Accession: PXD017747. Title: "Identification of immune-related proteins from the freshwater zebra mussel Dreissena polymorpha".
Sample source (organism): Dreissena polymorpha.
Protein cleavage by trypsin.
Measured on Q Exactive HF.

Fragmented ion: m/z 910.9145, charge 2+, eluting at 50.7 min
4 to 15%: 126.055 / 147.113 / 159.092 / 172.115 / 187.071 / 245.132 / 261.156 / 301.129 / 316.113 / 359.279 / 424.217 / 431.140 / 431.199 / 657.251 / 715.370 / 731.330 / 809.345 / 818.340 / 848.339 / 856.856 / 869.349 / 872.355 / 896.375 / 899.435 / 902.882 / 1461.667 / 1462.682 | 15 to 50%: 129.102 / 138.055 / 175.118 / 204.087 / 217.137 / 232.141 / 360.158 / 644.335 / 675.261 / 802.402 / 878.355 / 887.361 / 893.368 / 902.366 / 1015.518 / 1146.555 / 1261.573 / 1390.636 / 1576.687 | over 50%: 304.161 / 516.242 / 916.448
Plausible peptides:
1. MLDAEDMVNSAKPDER - 0.99
Modified residues: none | Formula: C73H121N21O29S2 | Taxon: Dreissena polymorpha | Neutral mass: 1819.814 Da | Order taken from the database: M1-L2, P13-D14
Fragment annotation:
175.12,y1
304.16,y2
516.24,y4
644.34,y5
715.37,y6
802.40,y7
916.45,y8
1015.52,y9
1146.56,y10
1261.57,y11
1390.64,y12
1461.67,y13
731.33,y13++
1576.69,y14
245.13,b2
360.16,b3
431.20,b4
675.26,b6
899.44,y8-NH3
657.25,b6-H2O
887.36,b8-H2O
217.14,a2
187.07,internal-DA
316.11,internal-DAE
431.14,internal-DAED
1462.68,y13 isotope